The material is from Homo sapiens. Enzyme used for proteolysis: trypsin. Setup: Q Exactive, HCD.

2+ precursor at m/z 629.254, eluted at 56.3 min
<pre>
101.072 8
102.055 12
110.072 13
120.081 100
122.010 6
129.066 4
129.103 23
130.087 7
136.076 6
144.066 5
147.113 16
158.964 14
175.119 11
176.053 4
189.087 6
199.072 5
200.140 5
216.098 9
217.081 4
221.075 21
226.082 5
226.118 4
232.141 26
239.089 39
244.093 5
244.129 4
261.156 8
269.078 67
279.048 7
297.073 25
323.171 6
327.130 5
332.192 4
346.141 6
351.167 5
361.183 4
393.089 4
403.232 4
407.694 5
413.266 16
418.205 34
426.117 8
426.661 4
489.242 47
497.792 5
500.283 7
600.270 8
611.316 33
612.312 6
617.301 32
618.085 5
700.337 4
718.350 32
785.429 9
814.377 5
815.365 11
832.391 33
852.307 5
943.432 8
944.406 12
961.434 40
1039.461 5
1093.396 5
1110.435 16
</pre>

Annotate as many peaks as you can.
- 101.07: immonium Q
- 102.06: immonium E
- 120.08: immonium F
- 129.07: AG internal
- 175.12: y_1
- 216.10: NT internal
- 226.08: EN-H2O internal
- 232.14: y_2
- 244.09: EN internal
- 269.08: a_2
- 279.05: C[+45.9877]E internal
- 297.07: b_2
- 351.17: y_7-NH3++
- 361.18: y_3
- 393.09: C[+45.9877]EN internal
- 407.69: y_8-H2O++
- 418.21: y_4
- 426.12: b_3
- 489.24: y_5
- 600.27: y_6-NH3
- 617.30: y_6
- 700.34: y_7-H2O
- 718.35: y_7
- 814.38: y_8-H2O
- 815.37: y_8-NH3
- 832.39: y_8
- 943.43: y_9-H2O
- 944.41: y_9-NH3
- 961.43: y_9
- 1093.40: y_10-NH3
- 1110.44: y_10

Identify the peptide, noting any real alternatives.
FC[+45.9877]ENTQAGEGR, very strong, 99%

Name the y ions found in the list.
y1, y2, y3, y4, y5, y6, y7, y8, y9 and y10.

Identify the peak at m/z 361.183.
The signal at m/z 361.183 corresponds to y_3, namely the last 3 residues (EGR), charge 1+.

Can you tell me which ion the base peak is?
m/z 120.081 is identified as immonium F, representing the immonium ion of phenylalanine.